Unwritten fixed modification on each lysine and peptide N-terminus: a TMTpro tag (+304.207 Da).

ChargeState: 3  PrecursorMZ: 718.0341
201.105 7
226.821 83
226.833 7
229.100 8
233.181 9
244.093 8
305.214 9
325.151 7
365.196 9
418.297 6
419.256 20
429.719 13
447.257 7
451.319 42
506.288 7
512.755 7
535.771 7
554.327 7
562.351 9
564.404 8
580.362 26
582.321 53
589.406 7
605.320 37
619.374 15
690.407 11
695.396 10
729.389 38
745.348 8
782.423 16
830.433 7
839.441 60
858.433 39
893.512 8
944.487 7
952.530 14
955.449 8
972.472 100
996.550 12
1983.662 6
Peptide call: NYFENPMIGSDQ[+0.9840]K, probability 0.99
Elemental formula: C83[13C]14H148N18[15N]4O30S; Theoretical neutral mass: 2151.0804 Da; Share of listed intensity explained: 63%; Species: Bdellovibrio bacteriovorus
Peak assignments:
b5	972.472
y5	839.441
b2	582.321
y1	451.319
b4	858.433
b3	729.389
y2	580.362
b1	419.256
y4	782.423
y6	952.530
y3	695.396
whole tag	305.214
y2-H2O	562.351
int(PM)	229.100
int(EN)	244.093
b5-NH3	955.449
int(PM-CO)	201.105
a2	554.327
a4	830.433

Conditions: The peptides result from digestion with trypsin. Mass spectrometer used: Orbitrap Fusion Lumos.